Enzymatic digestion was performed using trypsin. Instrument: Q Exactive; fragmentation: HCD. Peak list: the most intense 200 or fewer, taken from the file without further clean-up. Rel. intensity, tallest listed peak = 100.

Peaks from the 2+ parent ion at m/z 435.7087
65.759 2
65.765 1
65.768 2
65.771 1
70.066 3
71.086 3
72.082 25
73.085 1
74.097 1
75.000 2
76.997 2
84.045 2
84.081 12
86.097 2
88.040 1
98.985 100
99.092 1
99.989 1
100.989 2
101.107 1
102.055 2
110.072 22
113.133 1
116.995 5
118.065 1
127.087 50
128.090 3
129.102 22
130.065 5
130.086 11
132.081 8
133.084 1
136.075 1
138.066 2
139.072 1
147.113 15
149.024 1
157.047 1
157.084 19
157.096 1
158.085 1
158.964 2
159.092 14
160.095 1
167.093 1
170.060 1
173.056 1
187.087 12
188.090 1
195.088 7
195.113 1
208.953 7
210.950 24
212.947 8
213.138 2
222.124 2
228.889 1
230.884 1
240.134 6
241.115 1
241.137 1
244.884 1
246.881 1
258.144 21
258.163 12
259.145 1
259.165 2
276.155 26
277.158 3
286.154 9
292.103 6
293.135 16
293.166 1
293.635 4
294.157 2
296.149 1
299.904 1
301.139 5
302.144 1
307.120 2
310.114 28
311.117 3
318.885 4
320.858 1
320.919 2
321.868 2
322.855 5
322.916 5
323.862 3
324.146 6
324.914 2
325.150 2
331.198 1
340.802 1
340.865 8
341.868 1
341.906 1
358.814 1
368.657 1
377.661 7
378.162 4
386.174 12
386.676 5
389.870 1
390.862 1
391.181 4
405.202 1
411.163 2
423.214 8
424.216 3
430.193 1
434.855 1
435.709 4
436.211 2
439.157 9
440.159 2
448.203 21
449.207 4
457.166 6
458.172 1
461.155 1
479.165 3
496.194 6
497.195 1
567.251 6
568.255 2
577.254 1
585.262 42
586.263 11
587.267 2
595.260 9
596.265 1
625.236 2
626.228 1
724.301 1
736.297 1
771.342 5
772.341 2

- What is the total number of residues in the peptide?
  Number of residues: 7.

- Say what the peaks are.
  147.113: y1, 276.155: y2, 391.181: y3, 448.203: y4, 585.262: y5, 293.135: y5(2+), 771.342: y6, 386.174: y6(2+), 286.154: b2, 423.214: b3, 595.260: b5, 724.301: b6, 129.102: y1-H2O, 130.086: y1-NH3, 258.144: y2-H2O, 430.193: y4-H2O, 567.251: y5-H2O, 377.661: y6-NH3(2+), 405.202: b3-H2O, 577.254: b5-H2O, 258.163: a2, 435.709: parent(2+), 167.093: int. HG-CO, 173.056: int. GD, 195.088: int. HG, 296.149: int. WH-CO, 310.114: int. HGD, 324.146: int. WH, 439.157: int. HGDE, 496.194: int. WHGD, 72.082: Imm-V, 84.045: Imm-E-H2O, 84.081: Imm-K-NH3, 88.040: Imm-D, 101.107: Imm-K, 102.055: Imm-E, 110.072: Imm-H, 159.092: Imm-W, 73.085: Imm-V iso1, 160.095: Imm-W iso1, 259.145: y2-H2O iso1, 259.165: a2 iso1, 277.158: y2 iso1, 293.635: y5(2+) iso1, 311.117: int. HGD iso1, 325.150: int. WH iso1, 378.162: y6-NH3(2+) iso1, 386.676: y6(2+) iso1, 424.216: b3 iso1, 436.211: parent(2+) iso1, 440.159: int. HGDE iso1, 449.207: y4 iso1, 497.195: int. WHGD iso1, 568.255: y5-H2O iso1, 586.263: y5 iso1, 587.267: y5 iso2, 596.265: b5 iso1, 772.341: y6 iso1

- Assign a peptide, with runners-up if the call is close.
  VWHGDEK, confident, 99%

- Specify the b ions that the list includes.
  b2, b3, b5 and b6.

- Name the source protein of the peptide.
  DEK domain-containing chromatin-associated protein 3 (DEK3, Q9SUA1), residues 399 to 405 (shared; other genes: 4).